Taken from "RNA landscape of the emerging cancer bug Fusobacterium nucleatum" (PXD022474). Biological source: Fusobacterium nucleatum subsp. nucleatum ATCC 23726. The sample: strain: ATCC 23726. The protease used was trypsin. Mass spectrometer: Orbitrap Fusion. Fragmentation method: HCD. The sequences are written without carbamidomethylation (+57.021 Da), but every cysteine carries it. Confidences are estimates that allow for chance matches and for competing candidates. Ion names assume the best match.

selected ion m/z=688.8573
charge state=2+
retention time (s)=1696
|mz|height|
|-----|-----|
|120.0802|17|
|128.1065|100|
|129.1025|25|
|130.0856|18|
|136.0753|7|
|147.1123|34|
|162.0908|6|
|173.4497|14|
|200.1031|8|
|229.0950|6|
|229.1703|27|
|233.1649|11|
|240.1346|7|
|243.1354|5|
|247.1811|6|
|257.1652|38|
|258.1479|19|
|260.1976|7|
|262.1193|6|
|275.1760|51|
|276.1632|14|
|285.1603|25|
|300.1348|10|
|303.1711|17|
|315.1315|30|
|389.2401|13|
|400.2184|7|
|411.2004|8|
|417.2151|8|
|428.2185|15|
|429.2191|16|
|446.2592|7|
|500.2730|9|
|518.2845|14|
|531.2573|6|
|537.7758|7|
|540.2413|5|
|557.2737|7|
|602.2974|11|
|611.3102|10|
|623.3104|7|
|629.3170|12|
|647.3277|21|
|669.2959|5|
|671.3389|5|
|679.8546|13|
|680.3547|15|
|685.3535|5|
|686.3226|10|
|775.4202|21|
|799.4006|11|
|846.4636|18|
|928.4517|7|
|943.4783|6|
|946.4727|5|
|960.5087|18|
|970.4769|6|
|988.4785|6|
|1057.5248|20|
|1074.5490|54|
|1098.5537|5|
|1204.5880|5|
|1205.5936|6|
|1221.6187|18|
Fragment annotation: 147.1123 y1, 389.2401 y3, 518.2845 y4, 647.3277 y5, 775.4202 y6, 846.4636 y7, 960.5087 y8, 1074.5490 y9, 537.7758 y9(2+), 1221.6187 y10, 611.3102 y10(2+), 303.1711 b2, 417.2151 b3, 531.2573 b4, 602.2974 b5, 988.4785 b8, 129.1025 y1-H2O, 130.0856 y1-NH3, 258.1479 y2-H2O, 500.2730 y4-H2O, 629.3170 y5-H2O, 943.4783 y8-NH3, 1057.5248 y9-NH3, 1204.5880 y10-NH3, 285.1603 b2-H2O, 970.4769 b8-H2O, 128.1065 a1, 275.1760 a2, 679.8546 prec-H2O(2+), 680.3547 prec-NH3(2+), 229.0950 internal NN, 243.1354 internal EL, 262.1193 internal FN, 120.0802 imm. F, 1205.5936 y10-NH3 iso1
Proposed peptides:
1. (+42.01)-IFNNAKEELEK | 90%
Mods: acetylation on the N-terminus
Explained intensity: 68%
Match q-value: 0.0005
Protein match: 2-hydroxyglutaryl-CoA dehydratase D-component (hgdB, D5RC19)
Protein positions: 142-152
Species: Fusobacterium nucleatum
Order not shown by the fragments: L9-E10